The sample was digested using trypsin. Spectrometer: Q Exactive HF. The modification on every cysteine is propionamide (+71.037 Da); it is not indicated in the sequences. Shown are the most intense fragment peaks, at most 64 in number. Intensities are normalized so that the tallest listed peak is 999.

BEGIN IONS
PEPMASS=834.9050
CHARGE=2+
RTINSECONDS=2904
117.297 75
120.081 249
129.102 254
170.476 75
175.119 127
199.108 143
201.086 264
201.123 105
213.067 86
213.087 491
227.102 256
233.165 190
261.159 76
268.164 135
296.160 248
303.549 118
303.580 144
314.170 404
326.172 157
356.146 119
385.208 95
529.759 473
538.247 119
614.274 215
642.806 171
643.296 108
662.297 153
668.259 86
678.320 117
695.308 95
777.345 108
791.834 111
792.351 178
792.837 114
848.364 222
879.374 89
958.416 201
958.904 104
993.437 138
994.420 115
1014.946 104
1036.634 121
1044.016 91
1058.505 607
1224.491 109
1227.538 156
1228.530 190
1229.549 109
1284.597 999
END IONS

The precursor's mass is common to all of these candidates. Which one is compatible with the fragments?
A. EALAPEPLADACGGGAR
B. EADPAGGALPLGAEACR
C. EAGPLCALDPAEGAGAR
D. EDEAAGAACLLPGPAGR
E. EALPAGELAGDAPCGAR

Option A, EALAPEPLADACGGGAR. Counting the matched b and y ions gives 11 for A, 2 for B, 2 for C, 1 for D and 4 for E.

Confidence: 0.99
Interpreted peaks:
| m/z | ion |
|---|---|
| 175.119 | y(1)+ |
| 199.108 | internal PE-CO |
| 201.086 | b(2)+ |
| 227.102 | internal PE |
| 296.160 | b(3)-H2O+ |
| 314.170 | b(3)+ |
| 385.208 | b(4)+ |
| 529.759 | y(11)++ |
| 642.806 | y(13)++ |
| 662.297 | y(7)+ |
| 678.320 | y(14)++ |
| 848.364 | y(9)+ |
| 1058.505 | y(11)+ |
| 1284.597 | y(13)+ |